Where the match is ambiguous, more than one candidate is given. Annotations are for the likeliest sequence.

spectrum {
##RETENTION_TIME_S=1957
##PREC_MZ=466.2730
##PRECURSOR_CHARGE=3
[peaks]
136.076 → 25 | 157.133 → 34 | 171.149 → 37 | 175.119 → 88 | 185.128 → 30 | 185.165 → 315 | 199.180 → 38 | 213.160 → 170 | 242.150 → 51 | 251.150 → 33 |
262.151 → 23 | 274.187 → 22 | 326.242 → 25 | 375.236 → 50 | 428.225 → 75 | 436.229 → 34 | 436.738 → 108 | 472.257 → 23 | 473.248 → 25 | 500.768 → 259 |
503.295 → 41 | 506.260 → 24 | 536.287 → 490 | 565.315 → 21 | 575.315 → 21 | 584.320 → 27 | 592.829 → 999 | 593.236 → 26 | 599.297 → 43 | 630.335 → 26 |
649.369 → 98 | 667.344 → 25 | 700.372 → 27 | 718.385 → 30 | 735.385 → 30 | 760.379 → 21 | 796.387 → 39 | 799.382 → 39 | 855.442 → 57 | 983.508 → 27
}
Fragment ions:
- y1, 175.119
- y7^2, 436.738
- y8^2, 472.257
- y9^2, 500.768
- y10^2, 536.287
- y11^2, 592.829
- y12^2, 649.369
- b2, 213.160
- b3, 326.242
- y5-17, 630.335
- y7-17, 855.442
- y7-17^2, 428.225
- y9-17, 983.508
- y11-17^2, 584.320
- a2, 185.165
- LA-28 internal, 157.133
- LA internal, 185.128
- LAG internal, 242.150
- TSQR internal, 473.248
Best match: VLLAGAPQTSQRR (0.99)
Modified residues: none
Formula: C59H105N21O18
Theoretical neutral mass: 1395.7946 Da
Bonds covered: 7 of 12
Residues the ladder does not order: P7-R12

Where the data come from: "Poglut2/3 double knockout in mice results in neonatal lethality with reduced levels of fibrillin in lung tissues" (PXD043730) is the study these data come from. Biological source: Mus musculus. Digestion: trypsin. Instrument: Q Exactive, HCD.